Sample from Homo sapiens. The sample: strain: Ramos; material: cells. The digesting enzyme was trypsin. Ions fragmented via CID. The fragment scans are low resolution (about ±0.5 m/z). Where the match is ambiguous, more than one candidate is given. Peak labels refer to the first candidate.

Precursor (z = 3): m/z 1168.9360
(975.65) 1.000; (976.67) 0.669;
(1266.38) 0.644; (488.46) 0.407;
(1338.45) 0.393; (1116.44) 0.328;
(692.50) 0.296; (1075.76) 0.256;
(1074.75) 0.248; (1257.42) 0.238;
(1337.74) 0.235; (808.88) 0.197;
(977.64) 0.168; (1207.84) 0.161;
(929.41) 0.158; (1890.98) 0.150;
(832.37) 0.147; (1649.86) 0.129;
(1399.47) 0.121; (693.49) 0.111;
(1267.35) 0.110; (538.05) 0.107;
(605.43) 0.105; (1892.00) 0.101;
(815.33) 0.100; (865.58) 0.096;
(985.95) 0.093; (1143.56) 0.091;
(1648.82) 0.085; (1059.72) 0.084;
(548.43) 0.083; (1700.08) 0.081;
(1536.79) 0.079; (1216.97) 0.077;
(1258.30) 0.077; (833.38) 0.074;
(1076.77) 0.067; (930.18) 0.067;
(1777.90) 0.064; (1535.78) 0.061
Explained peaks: 975.65 -> y(7) | 976.67 -> y(7) 13C | 488.46 -> y(7)(2+) | 1116.44 -> b(20)(2+) | 692.50 -> y(4) | 1074.75 -> y(8) | 929.41 -> b(9) | 832.37 -> b(8) | 693.49 -> y(4) 13C | 538.05 -> y(8)(2+) | 605.43 -> y(3) | 815.33 -> b(8)-NH3 | 985.95 -> y(16)(2+) | 1648.82 -> b(15) | 548.43 -> y(2) | 833.38 -> b(8) 13C | 1535.78 -> b(14)
Plausible peptides:
  NDQNSSGEPEYSQVIQINLNSIVPSVSGPK(+304.21)	90%
Mods: a TMTpro tag on K30
Calculated monoisotopic mass: 3503.7705 Da
Precursor mass error: +4.5 ppm
Share of listed intensity explained: 53%
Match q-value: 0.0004
Measured neutral mass: 3503.786 Da